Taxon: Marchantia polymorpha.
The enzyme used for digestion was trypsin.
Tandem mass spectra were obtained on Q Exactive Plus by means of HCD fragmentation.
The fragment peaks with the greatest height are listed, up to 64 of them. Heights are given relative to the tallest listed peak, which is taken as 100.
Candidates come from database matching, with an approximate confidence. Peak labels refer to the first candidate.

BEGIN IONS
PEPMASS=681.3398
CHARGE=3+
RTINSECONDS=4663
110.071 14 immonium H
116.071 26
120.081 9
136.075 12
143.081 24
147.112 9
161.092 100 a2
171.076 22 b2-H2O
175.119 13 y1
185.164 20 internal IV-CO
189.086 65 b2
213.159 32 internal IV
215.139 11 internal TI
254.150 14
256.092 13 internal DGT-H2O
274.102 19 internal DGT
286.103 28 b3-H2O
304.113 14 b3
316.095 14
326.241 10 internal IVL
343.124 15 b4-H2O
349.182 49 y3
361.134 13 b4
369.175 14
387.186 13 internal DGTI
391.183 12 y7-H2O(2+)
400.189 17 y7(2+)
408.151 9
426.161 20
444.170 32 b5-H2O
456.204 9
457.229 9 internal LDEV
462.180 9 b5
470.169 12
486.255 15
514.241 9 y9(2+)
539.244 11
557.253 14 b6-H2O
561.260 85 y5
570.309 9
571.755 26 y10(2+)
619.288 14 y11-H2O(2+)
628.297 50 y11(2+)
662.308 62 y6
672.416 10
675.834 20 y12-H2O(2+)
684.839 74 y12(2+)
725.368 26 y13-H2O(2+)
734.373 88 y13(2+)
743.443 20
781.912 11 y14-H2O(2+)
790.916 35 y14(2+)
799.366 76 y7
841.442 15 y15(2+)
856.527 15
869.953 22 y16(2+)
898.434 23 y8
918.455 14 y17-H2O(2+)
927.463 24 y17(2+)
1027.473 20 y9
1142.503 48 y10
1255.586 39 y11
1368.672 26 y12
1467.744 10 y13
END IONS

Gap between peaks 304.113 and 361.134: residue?
For a gap of 57.021, the match is glycine (G), with residue mass 57.021.

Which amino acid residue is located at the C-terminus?
Arginine, i.e. R.

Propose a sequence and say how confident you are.
TSDGTIVLLDEVHTPDSSR
Probability: 0.99
Other possibilities: nothing close